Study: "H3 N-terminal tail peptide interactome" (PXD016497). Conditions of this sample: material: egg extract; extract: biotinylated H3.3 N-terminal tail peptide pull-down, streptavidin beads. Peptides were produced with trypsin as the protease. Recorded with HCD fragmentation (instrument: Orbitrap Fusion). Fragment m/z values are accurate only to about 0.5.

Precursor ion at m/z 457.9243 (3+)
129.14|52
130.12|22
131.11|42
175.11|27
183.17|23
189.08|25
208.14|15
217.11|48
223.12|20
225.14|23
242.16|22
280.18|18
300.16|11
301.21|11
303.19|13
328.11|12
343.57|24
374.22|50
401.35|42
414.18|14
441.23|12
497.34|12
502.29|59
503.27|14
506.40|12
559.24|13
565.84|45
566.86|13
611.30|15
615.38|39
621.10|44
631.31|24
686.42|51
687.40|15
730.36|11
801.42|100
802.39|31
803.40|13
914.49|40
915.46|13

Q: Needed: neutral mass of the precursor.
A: 1370.751 Da, i.e. (m/z − 1.00728) × 3.

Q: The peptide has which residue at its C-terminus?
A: R = arginine.

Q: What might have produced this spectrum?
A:
#1 LQSEIDALKAQR 99%

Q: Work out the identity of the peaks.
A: 175.11 y1+, 225.14 b2-NH3+, 242.16 b2+, 301.21 a3+, 303.19 y2+, 343.57 b6++ or y6++, 374.22 y3+, 401.35 y7++, 441.23 b4-NH3+, 502.29 y4+, 503.27 y4+ isotope, 565.84 y10++, 615.38 y5+, 686.42 y6+, 687.40 y6+ isotope, 801.42 y7+, 802.39 y7+ isotope, 914.49 y8+, 915.46 y8+ isotope

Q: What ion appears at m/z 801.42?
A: m/z 801.42 is assigned as y7+, that is, the last 7 residues (DALKAQR), charge 1+.